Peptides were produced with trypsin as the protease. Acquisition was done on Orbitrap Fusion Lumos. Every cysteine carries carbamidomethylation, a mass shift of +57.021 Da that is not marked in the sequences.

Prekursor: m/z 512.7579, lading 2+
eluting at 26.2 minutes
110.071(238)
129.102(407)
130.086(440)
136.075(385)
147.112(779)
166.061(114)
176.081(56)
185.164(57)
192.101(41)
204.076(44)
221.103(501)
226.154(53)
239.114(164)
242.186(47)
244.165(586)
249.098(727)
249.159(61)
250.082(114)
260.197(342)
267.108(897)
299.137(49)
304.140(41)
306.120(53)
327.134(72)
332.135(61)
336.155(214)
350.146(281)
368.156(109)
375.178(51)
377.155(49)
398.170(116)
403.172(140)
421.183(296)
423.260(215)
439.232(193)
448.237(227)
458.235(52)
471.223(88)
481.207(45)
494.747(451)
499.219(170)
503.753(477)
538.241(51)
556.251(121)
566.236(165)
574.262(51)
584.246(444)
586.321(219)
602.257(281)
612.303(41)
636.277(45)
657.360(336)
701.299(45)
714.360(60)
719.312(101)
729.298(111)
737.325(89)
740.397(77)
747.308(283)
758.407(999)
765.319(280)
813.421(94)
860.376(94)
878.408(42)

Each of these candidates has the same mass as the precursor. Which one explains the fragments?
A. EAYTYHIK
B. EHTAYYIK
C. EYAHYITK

It's B: EHTAYYIK. Matches (b and y ions) = 5 for A, 12 for B and 3 for C.

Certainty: near certain, 99%
Fragment matches:
ion	m/z
y6+	758.41
b2+	267.11
y1+	147.11
b2-H2O+	249.10
p-H2O++	503.75
b5-H2O+	584.25
y1-NH3+	130.09
y1-H2O+	129.10
Y immonium	136.08
y2+	260.20
y5+	657.36
b4-H2O+	421.18
b6-H2O+	747.31
b3-H2O+	350.15
b5+	602.26
b6+	765.32
H immonium	110.07
y7++	448.24
y4+	586.32
y3+	423.26
int. TAY	336.16
y7-H2O++	439.23
int. TAYY	499.22
a2+	239.11
int. AYY	398.17
b3+	368.16
a6+	737.33
y6-H2O+	740.40
int. YY	327.13
a5+	574.26
int. YY-CO	299.14
y2-H2O+	242.19
b7+	878.41